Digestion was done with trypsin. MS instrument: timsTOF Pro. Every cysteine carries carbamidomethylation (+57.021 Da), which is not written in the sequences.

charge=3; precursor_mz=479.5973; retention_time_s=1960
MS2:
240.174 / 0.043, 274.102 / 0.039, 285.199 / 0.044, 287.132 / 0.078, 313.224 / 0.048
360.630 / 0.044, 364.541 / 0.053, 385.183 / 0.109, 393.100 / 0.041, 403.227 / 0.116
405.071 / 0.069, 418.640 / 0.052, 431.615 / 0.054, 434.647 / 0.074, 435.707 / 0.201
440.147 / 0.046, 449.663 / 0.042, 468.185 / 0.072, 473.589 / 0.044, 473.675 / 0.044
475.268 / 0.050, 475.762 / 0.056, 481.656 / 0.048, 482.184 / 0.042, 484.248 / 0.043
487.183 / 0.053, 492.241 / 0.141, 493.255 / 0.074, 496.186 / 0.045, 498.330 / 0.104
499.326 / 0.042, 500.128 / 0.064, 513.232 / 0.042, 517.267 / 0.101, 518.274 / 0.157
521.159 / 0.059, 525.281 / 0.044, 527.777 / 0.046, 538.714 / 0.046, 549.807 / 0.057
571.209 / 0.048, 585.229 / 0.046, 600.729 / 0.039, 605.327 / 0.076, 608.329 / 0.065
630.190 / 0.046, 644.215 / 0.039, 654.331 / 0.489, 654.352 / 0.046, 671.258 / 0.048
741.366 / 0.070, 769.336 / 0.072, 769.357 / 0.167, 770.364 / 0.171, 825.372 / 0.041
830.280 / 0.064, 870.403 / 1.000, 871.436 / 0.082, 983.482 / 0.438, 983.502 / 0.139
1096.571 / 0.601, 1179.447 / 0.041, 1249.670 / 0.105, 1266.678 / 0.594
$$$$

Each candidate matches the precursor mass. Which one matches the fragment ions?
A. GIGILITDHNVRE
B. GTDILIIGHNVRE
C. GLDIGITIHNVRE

Option A. Tally of matched b and y ions: 12 for A, 4 for B and 4 for C.

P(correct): 0.99
Explained peaks:
287.132  y2-NH3
385.183  y6++
403.227  y3
435.707  y7++
468.185  internal TDHN
473.589  prec-H2O+++
492.241  y8++
517.267  y4
605.327  y10++
654.331  y5
769.357  y6
870.403  y7
983.482  y8
1096.571  y9
1249.670  y11-NH3
1266.678  y11